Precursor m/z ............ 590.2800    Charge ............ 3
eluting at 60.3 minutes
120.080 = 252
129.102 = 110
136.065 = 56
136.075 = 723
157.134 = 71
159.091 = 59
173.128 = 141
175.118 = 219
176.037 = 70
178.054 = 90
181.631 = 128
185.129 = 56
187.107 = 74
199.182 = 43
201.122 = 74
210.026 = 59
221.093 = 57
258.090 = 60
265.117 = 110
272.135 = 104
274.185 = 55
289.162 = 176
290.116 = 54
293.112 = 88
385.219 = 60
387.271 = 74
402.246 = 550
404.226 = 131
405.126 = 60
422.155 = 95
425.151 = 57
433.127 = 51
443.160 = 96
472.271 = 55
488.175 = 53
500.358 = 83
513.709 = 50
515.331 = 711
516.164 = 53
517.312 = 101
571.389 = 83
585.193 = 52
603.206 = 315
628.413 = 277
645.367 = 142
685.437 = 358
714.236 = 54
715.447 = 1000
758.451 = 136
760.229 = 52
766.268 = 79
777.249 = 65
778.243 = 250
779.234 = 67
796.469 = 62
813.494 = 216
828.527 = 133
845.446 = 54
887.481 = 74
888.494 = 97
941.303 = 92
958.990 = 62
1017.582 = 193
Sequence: [+27.9949]-M[+15.9949]PC[+57.0215]TEDYLSLILNR
Match confidence: fair, 80%
Other candidates: M[+15.9949]PC[+57.0215]T[+27.9949]EDYLSLILNR (speculative, 5%)
Protein: Albumin (ALB, P02769) | Residues: 469-482 | Species: Bos taurus
Annotation under the best match:
136.075,imm Y
173.128,internal LS-CO
175.118,y1
176.037,b1
201.122,internal LS
258.090,internal PC[+57.0215]
272.135,y2-NH3
289.162,y2
385.219,y3-NH3
402.246,y3
405.126,a3
433.127,b3
515.331,y4
516.164,b4-H2O
603.206,internal PC[+57.0215]TED
628.413,y5
714.236,b6-CH4SO
715.447,y6
760.229,b6-H2O
766.268,internal PC[+57.0215]TEDY
778.243,b6
828.527,y7
941.303,b7

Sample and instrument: The specimen is from Mus musculus. Conditions of this sample: material: keratinocytes; genotype: Cre-inducible TurboID-MAP3K1 transgenic. Digested with trypsin. Fragmentation: HCD; instrument: Orbitrap Eclipse.